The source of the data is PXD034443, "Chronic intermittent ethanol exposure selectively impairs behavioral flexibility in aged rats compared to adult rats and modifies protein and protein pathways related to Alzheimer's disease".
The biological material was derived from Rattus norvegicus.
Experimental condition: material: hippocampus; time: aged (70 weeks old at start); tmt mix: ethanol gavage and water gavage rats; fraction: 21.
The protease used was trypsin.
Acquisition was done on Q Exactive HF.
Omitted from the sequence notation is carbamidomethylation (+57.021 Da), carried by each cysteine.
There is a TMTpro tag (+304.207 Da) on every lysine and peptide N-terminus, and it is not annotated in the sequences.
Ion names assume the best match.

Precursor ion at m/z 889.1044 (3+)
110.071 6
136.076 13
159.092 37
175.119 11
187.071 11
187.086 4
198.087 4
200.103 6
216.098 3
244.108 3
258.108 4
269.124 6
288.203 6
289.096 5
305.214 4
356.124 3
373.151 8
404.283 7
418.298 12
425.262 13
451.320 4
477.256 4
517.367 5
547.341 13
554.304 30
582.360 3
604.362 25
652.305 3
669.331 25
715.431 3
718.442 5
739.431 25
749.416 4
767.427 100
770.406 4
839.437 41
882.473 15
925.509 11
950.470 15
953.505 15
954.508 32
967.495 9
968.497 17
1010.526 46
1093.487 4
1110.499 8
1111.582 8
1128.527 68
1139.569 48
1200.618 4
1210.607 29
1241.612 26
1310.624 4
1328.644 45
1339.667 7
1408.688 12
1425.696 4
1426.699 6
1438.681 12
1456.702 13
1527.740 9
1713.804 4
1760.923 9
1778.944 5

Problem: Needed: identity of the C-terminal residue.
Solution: R (arginine).

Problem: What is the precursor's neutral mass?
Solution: The neutral mass is 2664.291 Da, from (m/z − 1.00728) × 3.

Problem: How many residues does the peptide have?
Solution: Its length is 20 residues.

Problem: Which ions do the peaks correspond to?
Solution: 175.119 y1, 288.203 y2, 425.262 y3, 554.304 y4, 669.331 y5, 839.437 y7, 967.495 y8, 418.298 b1, 547.341 b2, 604.362 b3, 767.427 b4, 953.505 b5, 1010.526 b6, 1139.569 b7, 1210.607 b8, 1425.696 b10, 652.305 y5-NH3, 950.470 y8-NH3, 1110.499 y9-NH3, 1310.624 y11-NH3, 1438.681 y12-NH3, 749.416 b4-H2O, 739.431 a4, 925.509 a5, 187.071 int EG, 198.087 int QS-H2O, 200.103 int AQ, 216.098 int QS, 244.108 int WG, 258.108 int GEA, 289.096 int CQ, 373.151 int WGE, 110.071 imm. H, 136.076 imm. Y, 159.092 imm. W, 305.214 intact tag, 1426.699 b10 M+1

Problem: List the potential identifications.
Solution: LEGYWGEAQSLCQAVDEHLR - 0.99

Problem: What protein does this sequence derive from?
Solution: Neurabin-2 (Ppp1r9b, O35274), residues 723 to 742 (shared; other genes: 1).

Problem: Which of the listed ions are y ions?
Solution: y1, y2, y3, y4, y5, y7 and y8.

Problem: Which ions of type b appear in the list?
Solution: b1, b2, b3, b4, b5, b6, b7, b8 and b10.